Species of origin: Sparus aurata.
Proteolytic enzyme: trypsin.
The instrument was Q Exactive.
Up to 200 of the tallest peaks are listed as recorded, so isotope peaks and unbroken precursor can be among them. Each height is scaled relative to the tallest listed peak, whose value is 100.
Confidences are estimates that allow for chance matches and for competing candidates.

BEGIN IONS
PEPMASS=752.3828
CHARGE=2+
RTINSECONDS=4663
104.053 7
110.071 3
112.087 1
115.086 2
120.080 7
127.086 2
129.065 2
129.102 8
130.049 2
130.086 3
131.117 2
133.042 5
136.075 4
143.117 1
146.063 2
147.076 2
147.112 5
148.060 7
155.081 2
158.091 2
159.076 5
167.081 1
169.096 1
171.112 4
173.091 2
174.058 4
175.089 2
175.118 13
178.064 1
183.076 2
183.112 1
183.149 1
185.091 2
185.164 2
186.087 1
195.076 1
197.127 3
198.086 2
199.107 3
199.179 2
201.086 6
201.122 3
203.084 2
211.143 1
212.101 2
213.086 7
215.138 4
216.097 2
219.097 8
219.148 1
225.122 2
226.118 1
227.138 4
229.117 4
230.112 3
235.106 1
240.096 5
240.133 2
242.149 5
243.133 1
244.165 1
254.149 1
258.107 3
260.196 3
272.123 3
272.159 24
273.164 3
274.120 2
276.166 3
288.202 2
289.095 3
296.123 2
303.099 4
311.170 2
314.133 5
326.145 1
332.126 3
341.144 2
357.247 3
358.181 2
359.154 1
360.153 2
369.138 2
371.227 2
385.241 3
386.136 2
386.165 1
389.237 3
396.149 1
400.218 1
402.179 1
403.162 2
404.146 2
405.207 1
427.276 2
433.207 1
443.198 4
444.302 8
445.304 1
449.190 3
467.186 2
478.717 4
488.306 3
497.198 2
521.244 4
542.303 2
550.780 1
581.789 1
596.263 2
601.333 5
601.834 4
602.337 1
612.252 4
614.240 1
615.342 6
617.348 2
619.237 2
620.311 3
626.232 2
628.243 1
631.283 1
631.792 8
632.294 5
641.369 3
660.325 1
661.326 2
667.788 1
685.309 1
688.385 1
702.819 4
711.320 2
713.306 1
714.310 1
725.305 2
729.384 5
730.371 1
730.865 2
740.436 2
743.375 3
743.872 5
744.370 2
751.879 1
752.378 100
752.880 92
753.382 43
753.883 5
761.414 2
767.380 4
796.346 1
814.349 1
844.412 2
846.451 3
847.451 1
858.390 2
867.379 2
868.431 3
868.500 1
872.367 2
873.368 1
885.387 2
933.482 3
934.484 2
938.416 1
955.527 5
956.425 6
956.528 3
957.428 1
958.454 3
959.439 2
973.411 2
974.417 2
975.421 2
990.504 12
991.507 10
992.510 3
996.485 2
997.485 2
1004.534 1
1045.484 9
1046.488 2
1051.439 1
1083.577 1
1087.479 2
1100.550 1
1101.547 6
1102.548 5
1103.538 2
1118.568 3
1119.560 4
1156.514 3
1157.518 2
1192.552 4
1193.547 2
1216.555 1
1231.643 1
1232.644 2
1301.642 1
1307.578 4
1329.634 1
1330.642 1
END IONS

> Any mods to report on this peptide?
Yes, as follows: acetylation on the N-terminus.

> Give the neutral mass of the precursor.
1502.751 Da, from (m/z − 1.00728) × 2.

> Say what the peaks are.
104.053  imm M
112.087  imm R-NH3
146.063  a1
158.091  y1-NH3
174.058  b1
175.118  y1
288.202  y2
303.099  b2
386.136  b3-H2O
404.146  b3
427.276  y3-NH3
444.302  y3
445.304  y3 iso1
542.303  y4-NH3
601.333  y10++
601.834  y10++ iso1
602.337  y10++ iso2
619.237  b5
641.369  y5-NH3
740.436  y6-NH3
743.375  precursor-H2O++
743.872  precursor-NH3++
744.370  precursor-NH3++ iso1
752.378  precursor++
752.880  precursor++ iso1
753.382  precursor++ iso2
753.883  precursor++ iso3
868.500  y7-NH3
955.527  y8-NH3
956.528  y8-NH3 iso1
1083.577  y9-NH3
1216.555  b10
1301.642  a11
1329.634  b11
1330.642  b11 iso1

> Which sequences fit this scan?
[+42.0106]-METQSQVVDRLR (prob. 99%)
Another precursor seems to contribute: TGLIQGSGTAEVELK (2+), giving y1 147.112, b2 159.076, y2 260.196, b3 272.159, b4 385.241, y3 389.237, y4 488.306, y5 617.348, y6 688.385, y8 846.451, y9 933.482, y10 990.504, y11 1118.568, y12 1231.643